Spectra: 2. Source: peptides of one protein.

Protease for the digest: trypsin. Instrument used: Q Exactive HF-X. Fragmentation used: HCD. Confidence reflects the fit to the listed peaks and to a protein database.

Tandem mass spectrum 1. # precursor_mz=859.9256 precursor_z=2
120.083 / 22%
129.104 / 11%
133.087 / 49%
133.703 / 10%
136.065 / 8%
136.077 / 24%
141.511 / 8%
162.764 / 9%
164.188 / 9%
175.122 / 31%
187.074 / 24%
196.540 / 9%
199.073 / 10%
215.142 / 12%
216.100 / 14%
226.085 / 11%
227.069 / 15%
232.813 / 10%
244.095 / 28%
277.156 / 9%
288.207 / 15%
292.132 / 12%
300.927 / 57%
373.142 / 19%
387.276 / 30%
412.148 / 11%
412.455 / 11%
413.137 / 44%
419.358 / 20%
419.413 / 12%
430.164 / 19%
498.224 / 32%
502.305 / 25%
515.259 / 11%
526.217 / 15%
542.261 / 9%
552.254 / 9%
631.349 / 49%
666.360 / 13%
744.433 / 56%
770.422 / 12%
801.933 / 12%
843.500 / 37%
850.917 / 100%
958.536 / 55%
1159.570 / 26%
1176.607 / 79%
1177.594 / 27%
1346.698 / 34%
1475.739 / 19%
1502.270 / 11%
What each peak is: 175.122 is y1 +R, 288.207 is y2 +I, 387.276 is y3 +V, 502.305 is y4 +D, 631.349 is y5 +E, 744.433 is y6 +L, 843.500 is y7 +V, 958.536 is y8 +D, 1176.607 is y9 +W[Dioxidation], 1346.698 is y11 +GI, 1475.739 is y12 +E, 244.095 is b2 +QD, 373.142 is b3 +E, 430.164 is b4 +G, 1159.570 is y9-NH3, 226.085 is b2-H2O, 227.069 is b2-NH3, 412.148 is b4-H2O, 413.137 is b4-NH3, 526.217 is b5-NH3, 216.100 is a2, 850.917 is p-H2O 2+, 187.074 is int. EG
Putative peptide: QDEGIW[Dioxidation]DVLEDVIR, 90%

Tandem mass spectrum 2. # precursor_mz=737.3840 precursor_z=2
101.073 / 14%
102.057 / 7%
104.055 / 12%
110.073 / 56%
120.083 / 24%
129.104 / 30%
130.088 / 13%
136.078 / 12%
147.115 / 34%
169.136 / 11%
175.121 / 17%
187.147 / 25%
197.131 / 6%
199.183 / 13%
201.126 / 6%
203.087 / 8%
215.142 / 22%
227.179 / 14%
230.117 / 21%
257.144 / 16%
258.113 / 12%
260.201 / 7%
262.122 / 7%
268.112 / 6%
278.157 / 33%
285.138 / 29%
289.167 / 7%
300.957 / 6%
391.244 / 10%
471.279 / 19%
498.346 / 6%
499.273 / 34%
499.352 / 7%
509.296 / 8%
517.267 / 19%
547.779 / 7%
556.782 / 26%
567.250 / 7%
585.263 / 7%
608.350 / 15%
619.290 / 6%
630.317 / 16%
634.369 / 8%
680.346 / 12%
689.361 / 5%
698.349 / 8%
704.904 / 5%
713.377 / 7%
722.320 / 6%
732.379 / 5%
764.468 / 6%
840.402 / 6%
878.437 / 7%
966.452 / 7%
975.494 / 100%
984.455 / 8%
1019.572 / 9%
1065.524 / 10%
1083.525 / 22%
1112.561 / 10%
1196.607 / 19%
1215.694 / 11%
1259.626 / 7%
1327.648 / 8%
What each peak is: 147.115 is y1 +K, 278.157 is y2 +M, 391.244 is y3 +I, 634.369 is y6 +GSV, 878.437 is y8 +EN[Deamidated], 975.494 is y9 +P, 1112.561 is y10 +H, 556.782 is y10 2+, 1259.626 is y11 +F, 630.317 is y11 2+, 215.142 is b2 +TI, 499.273 is b4 +FH, 840.402 is b7 +PEN[Deamidated], 984.455 is b9 +GS, 1083.525 is b10 +V, 1196.607 is b11 +I, 1327.648 is b12 +M, 129.104 is y1-H2O, 130.088 is y1-NH3, 547.779 is y10-H2O 2+, 197.131 is b2-H2O, 966.452 is b9-H2O, 1065.524 is b10-H2O, 187.147 is a2, 471.279 is a4, 257.144 is int. FH-CO, 285.138 is int. FH, 585.263 is int. PEN[Deamidated]GSV, 102.057 is imm. E, 104.055 is imm. M, 110.073 is imm. H, 120.083 is imm. F
Putative peptide: TIFHPEN[Deamidated]GSVIMK, 98%

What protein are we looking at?
DNA-directed RNA polymerase subunit beta' (rpoC, A0A2R7ZTM7, Carnobacterium divergens).

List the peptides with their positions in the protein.
QDEGIWDVLEDVIR (393-406), TIFHPENGSVIMK (851-863).

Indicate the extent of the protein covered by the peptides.
Residue count: 27 covered of 1209 total (2%).